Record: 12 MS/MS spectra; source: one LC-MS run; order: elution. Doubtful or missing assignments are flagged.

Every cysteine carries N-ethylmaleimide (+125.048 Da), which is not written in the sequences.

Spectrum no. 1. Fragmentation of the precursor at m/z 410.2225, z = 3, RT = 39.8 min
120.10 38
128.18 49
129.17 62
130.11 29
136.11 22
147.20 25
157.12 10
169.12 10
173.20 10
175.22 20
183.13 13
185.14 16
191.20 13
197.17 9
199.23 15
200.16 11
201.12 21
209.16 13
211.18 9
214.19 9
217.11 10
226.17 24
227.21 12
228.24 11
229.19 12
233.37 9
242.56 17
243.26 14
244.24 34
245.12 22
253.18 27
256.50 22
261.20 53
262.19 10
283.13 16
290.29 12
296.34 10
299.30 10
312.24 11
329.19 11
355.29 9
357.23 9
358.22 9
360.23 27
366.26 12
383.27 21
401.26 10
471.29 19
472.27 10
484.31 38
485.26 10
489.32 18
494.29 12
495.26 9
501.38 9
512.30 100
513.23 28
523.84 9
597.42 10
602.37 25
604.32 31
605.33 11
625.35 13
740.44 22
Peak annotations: b4 (512.30), y1-H2O (129.17), y2 (261.20), a1 (128.18), a4 or b8²⁺ (484.31), y5 (604.32), b4 13C (513.23), y3 (360.23), y1 (147.20), b6 (740.44), b3 (383.27), y4-H2O (471.29), y4 (489.32), b5 (625.35), b3-NH3 (366.26), b4-H2O (494.29), b2 (312.24), y5 13C (605.33), a3 (355.29)
Possible identities:
- [+42.0106]-LRAELDEVNK, probability 90%
Explained intensity: 46%
Bond coverage: 8 of 9
Protein's organism: Homo sapiens

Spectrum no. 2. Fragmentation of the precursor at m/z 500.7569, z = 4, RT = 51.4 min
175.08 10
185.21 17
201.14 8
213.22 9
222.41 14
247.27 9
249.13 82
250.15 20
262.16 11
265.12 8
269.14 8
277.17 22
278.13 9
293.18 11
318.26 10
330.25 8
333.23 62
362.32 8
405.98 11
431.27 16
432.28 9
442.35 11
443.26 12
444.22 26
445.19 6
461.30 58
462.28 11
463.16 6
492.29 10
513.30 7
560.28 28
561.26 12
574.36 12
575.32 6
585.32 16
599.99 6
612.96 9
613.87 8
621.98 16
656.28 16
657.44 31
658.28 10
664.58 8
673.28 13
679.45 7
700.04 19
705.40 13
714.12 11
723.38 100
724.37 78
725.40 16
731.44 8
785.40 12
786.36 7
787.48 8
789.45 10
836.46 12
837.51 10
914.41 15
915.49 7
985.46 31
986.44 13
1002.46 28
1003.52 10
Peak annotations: y3 (333.23), y4 (461.30), b8 (985.46), b11²⁺ (657.44), y4-NH3 or y8²⁺ (444.22), b4 (585.32), b5 (656.28), b10²⁺ (621.98), b7 (914.41), b8 13C (986.44), b6 (785.40), y5 (574.36), y2 (262.16), y4 13C (462.28), b12²⁺ (714.12), b4²⁺ (293.18), y1 (175.08), b10-H2O²⁺ (612.96), b6 13C (786.36), b7 13C (915.49)
Possible identities:
- [+42.0106]-ERQEAEEAKEALLQASR, probability 80%
- anything else, probability 20%

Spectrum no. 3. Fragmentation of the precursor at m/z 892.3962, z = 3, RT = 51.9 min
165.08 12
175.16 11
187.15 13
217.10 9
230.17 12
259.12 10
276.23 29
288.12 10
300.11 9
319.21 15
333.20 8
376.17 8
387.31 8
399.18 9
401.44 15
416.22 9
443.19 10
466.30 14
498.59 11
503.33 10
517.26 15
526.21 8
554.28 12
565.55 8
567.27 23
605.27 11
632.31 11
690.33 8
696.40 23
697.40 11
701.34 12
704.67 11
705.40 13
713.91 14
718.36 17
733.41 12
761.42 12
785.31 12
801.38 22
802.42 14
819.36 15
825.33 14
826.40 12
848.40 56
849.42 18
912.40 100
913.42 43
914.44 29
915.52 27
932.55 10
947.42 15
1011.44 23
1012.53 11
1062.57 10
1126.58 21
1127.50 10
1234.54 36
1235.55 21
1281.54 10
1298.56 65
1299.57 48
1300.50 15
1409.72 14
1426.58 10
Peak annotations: y8 (912.40), y12 (1298.56), y12 13C (1299.57), y8 13C (913.42), b2 (276.23), y9 (1011.44), y5 (567.27), y6 (696.40), b8-H2O (801.38), y10 (1126.58), b7 (718.36), b8 (819.36), y3 (319.21), y13²⁺ (713.91), y4 (466.30), y7 (825.33), b7-NH3 (701.34), y1 (175.16), y6 13C (697.40), b6 (605.27), y9 13C (1012.53), y13 (1426.58), y10 13C (1127.50), b9 (932.55), y12-NH3 (1281.54), b2-NH3 (259.12), b3 (333.20)
Possible identities:
- FQGASNLTLSETQN[+0.9840]GDVSEETM[+15.9949]GSR, probability 90%
Explained intensity: 53%
Bond coverage: 17 of 24
Protein's organism: Homo sapiens

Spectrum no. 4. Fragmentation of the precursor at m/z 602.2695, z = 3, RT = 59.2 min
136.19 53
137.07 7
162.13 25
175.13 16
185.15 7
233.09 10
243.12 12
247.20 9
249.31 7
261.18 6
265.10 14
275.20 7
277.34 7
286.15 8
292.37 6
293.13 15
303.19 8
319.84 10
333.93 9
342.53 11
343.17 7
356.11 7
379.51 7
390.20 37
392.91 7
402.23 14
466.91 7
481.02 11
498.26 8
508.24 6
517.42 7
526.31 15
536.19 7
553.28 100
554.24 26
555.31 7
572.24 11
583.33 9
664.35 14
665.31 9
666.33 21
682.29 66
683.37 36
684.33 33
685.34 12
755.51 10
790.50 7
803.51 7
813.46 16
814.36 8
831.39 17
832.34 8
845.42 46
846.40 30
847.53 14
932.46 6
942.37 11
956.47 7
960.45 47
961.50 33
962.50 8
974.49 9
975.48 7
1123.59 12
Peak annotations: y4 (553.28), y5 (682.29), imm. Y (136.19), b8 (960.45), y6 (845.42), y3 (390.20), y5 13C (683.37), b8 13C (961.50), y6 13C (846.40), y4 13C (554.24), a1 (162.13), b6-H2O (666.33), b7 (831.39), y1 (175.13), b4 (526.31), y5-H2O (664.35), b2-H2O (243.12), b9 (1123.59), b8²⁺ (481.02), a2 (233.09), b5 (583.33), y7 (974.49), y2 (303.19), b7 13C (832.34), a4 (498.26), y2-NH3 (286.15), y4-NH3 (536.19), y7 13C (975.48), y4²⁺ (277.34), y7-H2O (956.47), b4-H2O (508.24), b2 (261.18), b5²⁺ (292.37)
Possible identities:
- [+42.0106]-FAQHGTFEYEYSQR, probability 65%
- anything else, probability 35%

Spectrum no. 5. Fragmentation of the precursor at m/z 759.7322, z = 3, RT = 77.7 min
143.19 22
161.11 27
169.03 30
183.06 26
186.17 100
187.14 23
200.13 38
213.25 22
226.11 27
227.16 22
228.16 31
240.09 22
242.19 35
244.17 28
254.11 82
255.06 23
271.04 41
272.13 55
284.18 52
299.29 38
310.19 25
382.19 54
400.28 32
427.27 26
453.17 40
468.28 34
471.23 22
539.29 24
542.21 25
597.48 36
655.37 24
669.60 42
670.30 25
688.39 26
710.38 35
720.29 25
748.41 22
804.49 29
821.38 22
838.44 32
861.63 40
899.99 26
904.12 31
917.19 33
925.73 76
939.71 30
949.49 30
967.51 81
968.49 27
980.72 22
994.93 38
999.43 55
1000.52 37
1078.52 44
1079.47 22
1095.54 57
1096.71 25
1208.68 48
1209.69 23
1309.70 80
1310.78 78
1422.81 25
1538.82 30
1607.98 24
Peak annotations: b2-H2O (254.11), y8 (967.51), y11 (1309.70), y11 13C (1310.78), y9 (1095.54), b2 (272.13), b3-H2O (382.19), y2 (284.18), y10 (1208.68), y9-NH3 (1078.52), y18³⁺ (669.60), b4-H2O (453.17), y5²⁺ (299.29), y5 (597.48), y6 (710.38), y4 (468.28), y7 (838.44), b3 (400.28), y16²⁺ (904.12), y17²⁺ (939.71), y8-H2O (949.49), y14²⁺ (804.49), a2 (244.17), b13²⁺ (720.29), b6 (670.30), b5 (542.21), y9 13C (1096.71), y12 (1422.81), y14 (1607.98), y11²⁺ (655.37), y10 13C (1209.69), y9-NH3 13C (1079.47), b4 (471.23), y7-NH3 (821.38)
Possible identities:
- [+42.0106]-TQQAAQANITLQEQIEAIHK, probability 70%
- anything else, probability 30%

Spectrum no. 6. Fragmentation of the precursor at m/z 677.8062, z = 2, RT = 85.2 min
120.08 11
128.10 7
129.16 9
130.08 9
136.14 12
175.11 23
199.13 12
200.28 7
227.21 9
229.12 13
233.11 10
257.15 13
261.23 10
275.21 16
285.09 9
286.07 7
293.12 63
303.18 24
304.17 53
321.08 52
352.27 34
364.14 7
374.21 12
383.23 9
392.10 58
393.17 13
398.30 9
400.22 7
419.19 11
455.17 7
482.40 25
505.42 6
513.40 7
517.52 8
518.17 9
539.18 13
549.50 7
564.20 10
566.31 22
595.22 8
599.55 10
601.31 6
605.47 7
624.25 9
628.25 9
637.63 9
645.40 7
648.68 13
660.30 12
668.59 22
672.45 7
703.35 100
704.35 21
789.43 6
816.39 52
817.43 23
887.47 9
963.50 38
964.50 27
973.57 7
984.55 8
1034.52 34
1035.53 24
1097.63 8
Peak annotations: y5 (703.35), a2 (293.12), b3 (392.10), y2 (304.17), y6 (816.39), b2 (321.08), y7 (963.50), y5²⁺ (352.27), y8 (1034.52), y7 13C (964.50), y7²⁺ (482.40), y8 13C (1035.53), b2-H2O (303.18), y6 13C (817.43), y1 (175.11), y4 (566.31), y5 13C (704.35), b3 13C (393.17), b4 (539.18), imm. Y (136.14), b3-H2O (374.21), imm. F (120.08), y3 (419.19), y9²⁺ (599.55), a3 (364.14), b6 (789.43)
Possible identities:
- [+42.0106]-DYAFIHFDER, probability 75%
- anything else, probability 25%

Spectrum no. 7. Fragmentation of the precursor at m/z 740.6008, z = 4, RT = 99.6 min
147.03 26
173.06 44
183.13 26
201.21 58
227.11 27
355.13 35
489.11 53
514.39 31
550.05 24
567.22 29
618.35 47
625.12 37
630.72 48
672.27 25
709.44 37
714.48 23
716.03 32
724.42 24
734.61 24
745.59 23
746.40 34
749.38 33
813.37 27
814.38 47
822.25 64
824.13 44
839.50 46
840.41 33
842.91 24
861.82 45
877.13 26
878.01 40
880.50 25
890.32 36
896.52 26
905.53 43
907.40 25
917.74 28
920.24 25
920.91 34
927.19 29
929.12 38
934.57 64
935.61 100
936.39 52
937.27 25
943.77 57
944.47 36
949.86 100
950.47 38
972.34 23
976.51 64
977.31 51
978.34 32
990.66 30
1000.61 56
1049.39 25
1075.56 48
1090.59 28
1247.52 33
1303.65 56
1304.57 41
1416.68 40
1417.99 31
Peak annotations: y15²⁺ (935.61), y8 (976.51), b2 (201.21), y10 (1303.65), y9 (1075.56), y7 (839.50), y10 13C (1304.57), y11 (1416.68), y13-H2O²⁺ (813.37), b2-H2O (183.13), y17²⁺ (1049.39), y6 (724.42)
Possible identities:
- ISM[+15.9949]FCHVEPEQVICVHDVSSIYR with an M+2 precursor, probability 99%
Explained intensity: 22%
Bond coverage: 9 of 22

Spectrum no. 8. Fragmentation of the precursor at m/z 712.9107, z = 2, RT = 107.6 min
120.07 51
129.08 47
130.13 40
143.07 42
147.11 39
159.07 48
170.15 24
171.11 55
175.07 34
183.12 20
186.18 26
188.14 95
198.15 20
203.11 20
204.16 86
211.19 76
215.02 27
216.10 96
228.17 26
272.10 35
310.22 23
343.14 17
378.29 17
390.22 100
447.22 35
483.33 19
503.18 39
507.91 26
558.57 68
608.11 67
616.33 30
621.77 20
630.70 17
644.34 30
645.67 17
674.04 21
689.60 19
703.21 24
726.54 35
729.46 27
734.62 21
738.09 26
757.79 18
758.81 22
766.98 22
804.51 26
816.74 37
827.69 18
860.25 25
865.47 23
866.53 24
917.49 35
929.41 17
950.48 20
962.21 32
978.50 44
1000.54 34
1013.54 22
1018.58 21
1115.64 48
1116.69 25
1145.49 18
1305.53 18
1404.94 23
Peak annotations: y3-NH3 (390.22), b2 (211.19), y9²⁺ (558.57), y10²⁺ (608.11), imm. F (120.07), y9 (1115.64), y1-H2O (129.08), y8 (978.50), y1 (147.11), b4 (447.22), b8 (917.49), b9-H2O (1000.54), b7 (804.51), y9 13C (1116.69), b3 (310.22), y7 (865.47), b9 (1018.58), a2 (183.12)
Possible identities:
- PLVHLDEITLFK, probability 99%
Explained intensity: 36%
Bond coverage: 8 of 11
Protein's organism: Homo sapiens

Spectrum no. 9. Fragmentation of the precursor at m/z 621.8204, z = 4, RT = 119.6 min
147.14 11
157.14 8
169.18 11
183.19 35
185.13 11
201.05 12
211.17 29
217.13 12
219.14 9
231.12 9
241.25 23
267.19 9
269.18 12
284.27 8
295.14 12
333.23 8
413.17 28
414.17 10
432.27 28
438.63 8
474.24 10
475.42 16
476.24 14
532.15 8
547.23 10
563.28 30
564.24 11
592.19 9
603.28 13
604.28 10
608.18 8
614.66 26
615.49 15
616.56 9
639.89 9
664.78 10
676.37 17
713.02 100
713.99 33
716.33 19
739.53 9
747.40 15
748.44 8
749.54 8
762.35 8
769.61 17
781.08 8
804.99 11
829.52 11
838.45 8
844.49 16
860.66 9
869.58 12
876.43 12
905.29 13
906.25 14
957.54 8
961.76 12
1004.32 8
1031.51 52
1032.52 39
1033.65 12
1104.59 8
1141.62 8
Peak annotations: y14²⁺ (713.02), b4 (563.28), b3 (432.27), y12²⁺ (614.66), a2 (241.25), b5 (676.37), y15²⁺ or b14²⁺ (769.61), b6 (747.40), y18²⁺ (905.29), y8 or b7 (876.43), y19²⁺ (961.76), y2-NH3 (217.13), y17²⁺ (869.58), b2 (269.18), b4 13C (564.24), y1 (147.14), y16²⁺ or b15²⁺ (804.99), y9²⁺ or b8²⁺ (474.24), y13²⁺ (664.78), y6 (592.19), y21³⁺ or y7 (739.53), b6 13C (748.44), y3 (333.23), y11 (1141.62)
Possible identities:
- [+42.0106]-LLYMLAEALPVSHGAHFSGDVSK, probability 85%
- anything else, probability 15%
Explained intensity: 43%
Bond coverage: 12 of 22

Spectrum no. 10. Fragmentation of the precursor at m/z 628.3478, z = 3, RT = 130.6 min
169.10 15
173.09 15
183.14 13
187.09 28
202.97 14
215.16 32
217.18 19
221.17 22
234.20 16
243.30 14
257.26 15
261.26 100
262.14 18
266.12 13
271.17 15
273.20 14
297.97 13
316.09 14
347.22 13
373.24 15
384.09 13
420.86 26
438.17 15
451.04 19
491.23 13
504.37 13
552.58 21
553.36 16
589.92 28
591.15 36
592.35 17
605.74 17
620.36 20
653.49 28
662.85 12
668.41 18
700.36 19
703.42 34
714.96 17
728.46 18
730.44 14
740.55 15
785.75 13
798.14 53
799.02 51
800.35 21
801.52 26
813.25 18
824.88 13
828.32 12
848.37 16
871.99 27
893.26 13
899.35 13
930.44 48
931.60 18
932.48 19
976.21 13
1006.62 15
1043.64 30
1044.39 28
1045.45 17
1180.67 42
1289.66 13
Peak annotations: a2 (261.26), y14²⁺ (798.14), y8 (930.44), y10 or b10 (1180.67), y10²⁺ or b10²⁺ (591.15), y6 or b6 (703.42), y9 (1043.64), b7²⁺ (420.86), y2-NH3 (217.18), y8 13C (931.60), y2 (234.20), y13²⁺ (740.55), b2-H2O (271.17), b4 (491.23)
Possible identities:
- [+42.0106]-VFDSLVHIINLLQDSK, probability 85%
- anything else, probability 15%
Explained intensity: 34%
Bond coverage: 6 of 15

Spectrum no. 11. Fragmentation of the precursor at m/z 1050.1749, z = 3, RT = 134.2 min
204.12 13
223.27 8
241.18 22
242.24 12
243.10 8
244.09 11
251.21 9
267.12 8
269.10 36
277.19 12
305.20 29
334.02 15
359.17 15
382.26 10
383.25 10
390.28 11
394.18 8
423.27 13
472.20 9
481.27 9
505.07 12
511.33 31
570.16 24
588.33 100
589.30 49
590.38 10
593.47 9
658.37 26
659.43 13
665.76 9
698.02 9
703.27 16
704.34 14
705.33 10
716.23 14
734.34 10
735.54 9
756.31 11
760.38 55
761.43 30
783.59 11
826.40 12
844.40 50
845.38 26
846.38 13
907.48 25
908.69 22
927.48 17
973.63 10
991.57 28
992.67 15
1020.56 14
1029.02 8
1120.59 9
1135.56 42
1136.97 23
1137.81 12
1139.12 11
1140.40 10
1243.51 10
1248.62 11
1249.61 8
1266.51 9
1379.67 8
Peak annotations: y6 (588.33), y8 (760.38), b7 (844.40), y6 13C (589.30), y11 (1135.56), b2 (269.10), b4 (511.33), y8 13C (761.43), y3 (305.20), b8 (991.57), b7 13C (845.38), b5 (658.37), y9 (907.48), a2 (241.18), y7 (703.27), b8 13C (992.67), y10 (1020.56), y2 (204.12), b5 13C (659.43), b7-H2O (826.40), y12 (1248.62), b3 (382.26), b10 (1266.51), b2-H2O (251.21), b9-H2O (1120.59), b11 (1379.67)
Possible identities:
- [+42.0106]-ILLEM[+15.9949]GEFFQIQDDYLDLFGDPSVTGK, probability 80%
- anything else, probability 20%

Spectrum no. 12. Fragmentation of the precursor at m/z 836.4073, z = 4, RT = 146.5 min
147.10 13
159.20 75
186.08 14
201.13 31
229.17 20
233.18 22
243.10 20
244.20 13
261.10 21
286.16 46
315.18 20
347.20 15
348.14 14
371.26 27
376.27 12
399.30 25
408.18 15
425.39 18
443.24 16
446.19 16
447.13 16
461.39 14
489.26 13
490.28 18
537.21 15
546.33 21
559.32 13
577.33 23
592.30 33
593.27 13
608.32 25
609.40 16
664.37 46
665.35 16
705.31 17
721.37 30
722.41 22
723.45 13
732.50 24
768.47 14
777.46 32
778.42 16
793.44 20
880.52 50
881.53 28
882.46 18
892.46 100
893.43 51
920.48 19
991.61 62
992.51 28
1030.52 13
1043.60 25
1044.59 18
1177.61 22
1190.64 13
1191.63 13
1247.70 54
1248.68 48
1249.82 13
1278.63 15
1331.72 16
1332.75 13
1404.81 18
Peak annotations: a8 (892.46), y11 (1247.70), y8 (880.52), y11 13C (1248.68), b6 (721.37), y8 13C (881.53), y9 (1043.60), b5 (608.32), y6 (722.41), a2 (233.18), b2 (261.10), b2-H2O (243.10), y7 (793.44), b8 (920.48), b7²⁺ (425.39), y9 13C (1044.59), y4 (446.19), b3 (408.18), b4 (537.21), y3 (347.20), y10 (1190.64), y1 (147.10), b10-H2O (1030.52), y5 (559.32), y6 13C (723.45)
Possible identities:
- [+42.0106]-AFM[+15.9949]EALQAGADISMIGQFGVGFYSAYLVAEK, probability 85%
- anything else, probability 15%
Explained intensity: 41%
Bond coverage: 17 of 30

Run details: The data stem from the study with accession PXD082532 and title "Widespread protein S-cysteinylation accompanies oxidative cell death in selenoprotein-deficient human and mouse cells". Species listed for the study: Homo sapiens and Mus musculus. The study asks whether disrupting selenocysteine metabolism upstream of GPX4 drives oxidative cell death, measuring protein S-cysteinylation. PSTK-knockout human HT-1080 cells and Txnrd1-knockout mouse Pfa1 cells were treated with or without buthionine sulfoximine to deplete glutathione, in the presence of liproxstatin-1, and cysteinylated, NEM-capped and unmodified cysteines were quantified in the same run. In situ TCA precipitation, lysis with NEM thiol blocking, acetone re-precipitation, in-gel trypsin digestion; C18 nanoLC 130-min gradient, Orbitrap Fusion Lumos with FAIMS (-40/-55/-70 V), DDA with HCD and ion-trap MS2. The sample: extract: in-gel tryptic digest. Digestion: trypsin. Instrument: Orbitrap Fusion Lumos, HCD. Fragment m/z values are accurate only to about 0.5.